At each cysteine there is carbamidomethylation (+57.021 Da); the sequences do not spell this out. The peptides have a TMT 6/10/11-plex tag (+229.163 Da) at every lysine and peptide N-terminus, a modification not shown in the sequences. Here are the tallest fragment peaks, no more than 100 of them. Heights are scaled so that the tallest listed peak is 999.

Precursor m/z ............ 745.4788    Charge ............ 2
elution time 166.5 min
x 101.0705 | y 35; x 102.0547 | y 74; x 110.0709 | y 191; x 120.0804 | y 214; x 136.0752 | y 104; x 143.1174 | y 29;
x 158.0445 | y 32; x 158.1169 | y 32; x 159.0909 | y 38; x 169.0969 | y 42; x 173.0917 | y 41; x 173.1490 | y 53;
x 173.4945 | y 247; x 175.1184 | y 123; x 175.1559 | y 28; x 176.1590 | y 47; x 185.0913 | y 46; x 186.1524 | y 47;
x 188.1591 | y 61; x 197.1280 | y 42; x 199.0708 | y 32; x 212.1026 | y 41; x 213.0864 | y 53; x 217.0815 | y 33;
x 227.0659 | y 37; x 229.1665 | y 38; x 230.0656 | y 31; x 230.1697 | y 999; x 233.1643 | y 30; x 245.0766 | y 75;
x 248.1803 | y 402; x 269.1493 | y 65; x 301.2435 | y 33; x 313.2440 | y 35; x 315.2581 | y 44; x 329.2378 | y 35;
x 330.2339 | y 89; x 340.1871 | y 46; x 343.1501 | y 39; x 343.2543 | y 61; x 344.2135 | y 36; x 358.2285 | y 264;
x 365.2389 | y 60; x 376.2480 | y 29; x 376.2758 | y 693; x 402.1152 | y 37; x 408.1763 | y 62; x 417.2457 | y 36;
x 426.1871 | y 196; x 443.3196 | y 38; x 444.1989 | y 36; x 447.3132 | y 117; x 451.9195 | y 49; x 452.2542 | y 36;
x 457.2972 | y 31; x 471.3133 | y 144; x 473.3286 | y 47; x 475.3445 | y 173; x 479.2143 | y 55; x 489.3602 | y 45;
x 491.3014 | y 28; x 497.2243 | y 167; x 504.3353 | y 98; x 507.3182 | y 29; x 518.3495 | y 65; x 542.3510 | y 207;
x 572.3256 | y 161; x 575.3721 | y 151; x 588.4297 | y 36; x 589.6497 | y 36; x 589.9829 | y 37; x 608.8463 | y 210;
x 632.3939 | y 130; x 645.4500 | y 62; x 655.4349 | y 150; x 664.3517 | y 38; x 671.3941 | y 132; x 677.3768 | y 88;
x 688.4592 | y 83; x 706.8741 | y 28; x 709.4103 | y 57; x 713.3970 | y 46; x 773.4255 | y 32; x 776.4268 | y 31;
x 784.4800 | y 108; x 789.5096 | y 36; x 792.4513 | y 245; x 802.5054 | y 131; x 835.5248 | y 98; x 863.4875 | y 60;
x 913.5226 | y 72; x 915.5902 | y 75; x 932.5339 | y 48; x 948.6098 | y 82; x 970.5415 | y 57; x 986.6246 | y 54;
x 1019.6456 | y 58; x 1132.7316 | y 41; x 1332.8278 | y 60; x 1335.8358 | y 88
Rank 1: QLALFLAQK (very high)
Modified residues: only the fixed ones; Chemical formula: C65[13C]8H122N14[15N]2O16; Calculated monoisotopic mass: 1488.9434 Da; Mass error: -0.2 ppm; Matched intensity: 40%; Cleavages seen: 8 of 8; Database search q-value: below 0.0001; Neutral mass: 1488.943 Da
Marked peaks:
101.07  imm. Q
120.08  imm. F
230.17  tag ion
330.23  a1+
358.23  b1+
376.28  y1+
443.32  a2+
471.31  b2+
504.34  y2+
542.35  b3+
575.37  y3+
655.43  b4+
688.46  y4+
802.51  b5+
835.52  y5+
915.59  b6+
948.61  y6+
986.62  b7+
1019.65  y7+
1132.73  y8+

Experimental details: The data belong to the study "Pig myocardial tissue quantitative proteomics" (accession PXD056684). The sample was obtained from Sus scrofa domesticus. Sample details: strain: Large White; material: myocardial tissue. Proteolysis: trypsin. Instrument = Orbitrap Fusion; fragmentation = HCD.